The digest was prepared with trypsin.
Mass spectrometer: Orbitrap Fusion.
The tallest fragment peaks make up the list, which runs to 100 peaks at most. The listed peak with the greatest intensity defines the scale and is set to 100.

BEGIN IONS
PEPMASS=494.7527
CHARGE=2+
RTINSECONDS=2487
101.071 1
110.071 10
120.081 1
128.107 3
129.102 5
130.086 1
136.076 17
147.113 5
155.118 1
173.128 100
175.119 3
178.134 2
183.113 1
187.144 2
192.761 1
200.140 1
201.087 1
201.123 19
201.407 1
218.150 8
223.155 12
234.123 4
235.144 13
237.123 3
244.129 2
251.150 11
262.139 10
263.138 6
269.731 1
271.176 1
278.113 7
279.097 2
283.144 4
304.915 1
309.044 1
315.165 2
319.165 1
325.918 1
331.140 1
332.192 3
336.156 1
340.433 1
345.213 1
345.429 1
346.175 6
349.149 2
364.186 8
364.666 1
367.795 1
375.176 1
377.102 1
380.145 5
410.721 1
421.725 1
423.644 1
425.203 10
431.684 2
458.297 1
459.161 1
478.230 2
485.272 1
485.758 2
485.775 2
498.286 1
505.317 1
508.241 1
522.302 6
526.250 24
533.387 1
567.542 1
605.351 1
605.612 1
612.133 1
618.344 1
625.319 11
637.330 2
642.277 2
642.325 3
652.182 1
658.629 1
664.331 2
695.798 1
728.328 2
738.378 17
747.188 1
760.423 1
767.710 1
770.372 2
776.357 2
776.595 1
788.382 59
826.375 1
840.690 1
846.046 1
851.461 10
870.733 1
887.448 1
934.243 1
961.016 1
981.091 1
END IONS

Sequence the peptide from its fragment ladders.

Precursor m/z = 494.7527, charge = 2+, neutral mass = 987.491 Da.

Reading the y ions from the C-terminus, with water plus a proton (19.018) as the start:
y1 147.113: +128.095 = K
y2 262.139: +115.026 = D
y3 425.203: +163.064 = Y
y4 526.250: +101.047 = T
y5 625.319: +99.069 = V
y6 788.382: +163.063 = Y
y7 887.448: +99.066 = V
From the last y ion to the whole peptide (MH+): 101.05 = T

The b series goes from the N-terminus, and its starting value is a proton (1.007):
b2 201.123: +200.116 = possibly L/I + S, or T + V (order not shown)
b3 364.186: +163.063 = Y

The peptide comes out as TVYVTYDK, calculated mass 987.491 Da.

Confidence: confident
Assigned peaks: y1-H2O at 129.102, y1-NH3 at 130.086, Imm-Y at 136.076, y1 at 147.113, a2 at 173.128, b2-H2O at 183.113, b2 at 201.123, VY-CO internal at 235.144, y2-H2O at 244.129, y2 at 262.139, VY internal at 263.138, YD internal at 279.097, b3-H2O at 346.175, b3 at 364.186, TYD internal at 380.145, y3 at 425.203, y4-H2O at 508.241, y4 at 526.250, y5 at 625.319, y6-H2O at 770.372, y6 at 788.382, y7 at 887.448